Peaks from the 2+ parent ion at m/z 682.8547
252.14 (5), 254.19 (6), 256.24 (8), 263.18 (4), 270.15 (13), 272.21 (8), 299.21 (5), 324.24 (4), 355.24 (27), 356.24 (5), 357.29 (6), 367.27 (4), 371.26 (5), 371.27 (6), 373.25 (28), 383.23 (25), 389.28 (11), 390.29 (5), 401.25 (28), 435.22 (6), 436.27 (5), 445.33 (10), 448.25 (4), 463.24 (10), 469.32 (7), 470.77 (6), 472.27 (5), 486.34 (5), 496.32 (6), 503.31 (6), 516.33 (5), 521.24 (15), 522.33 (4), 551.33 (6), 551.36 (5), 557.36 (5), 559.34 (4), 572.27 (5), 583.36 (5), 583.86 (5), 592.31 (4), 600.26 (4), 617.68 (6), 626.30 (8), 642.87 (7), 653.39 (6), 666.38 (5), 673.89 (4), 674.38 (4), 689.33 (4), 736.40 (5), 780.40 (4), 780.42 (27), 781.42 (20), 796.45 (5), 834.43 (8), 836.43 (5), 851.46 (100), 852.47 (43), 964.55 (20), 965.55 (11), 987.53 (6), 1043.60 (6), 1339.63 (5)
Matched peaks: 851.46 = y(7); 852.47 = y(7) isotope; 401.25 = b(4); 373.25 = a(4); 780.42 = y(6); 383.23 = b(4)-H2O; 964.55 = y(8); 270.15 = b(3)-H2O; 965.55 = y(8) isotope; 389.28 = y(3); 834.43 = y(7)-NH3 or a(8); 503.31 = y(4); 496.32 = b(5)-H2O; 371.27 = y(3)-H2O; 666.38 = y(5); 557.36 = a(6); 673.89 = precursor-H2O++
Possible peptides:
* ETGLIANYNELK: 0.99
PTMs: none
Cleavages seen: 6 of 11
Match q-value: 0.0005
From protein: Low-affinity phosphate transporter PHO91 (PHO91, P27514)
Position in protein: 92-103
Organism: Saccharomyces cerevisiae
Neutral mass: 1363.695 Da
Peptide ends: one end was not made by the enzyme

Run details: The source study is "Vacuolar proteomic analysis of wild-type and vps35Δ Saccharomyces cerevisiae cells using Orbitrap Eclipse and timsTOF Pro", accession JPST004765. The sample analysed here came from Saccharomyces cerevisiae. Recorded for this sample: strain: BY4741; material: isolated vacuoles; genotype: vps35 deletion; time: stationary phase. The proteins had been digested by trypsin. MS2 resolution: low (0.5 m/z tolerance).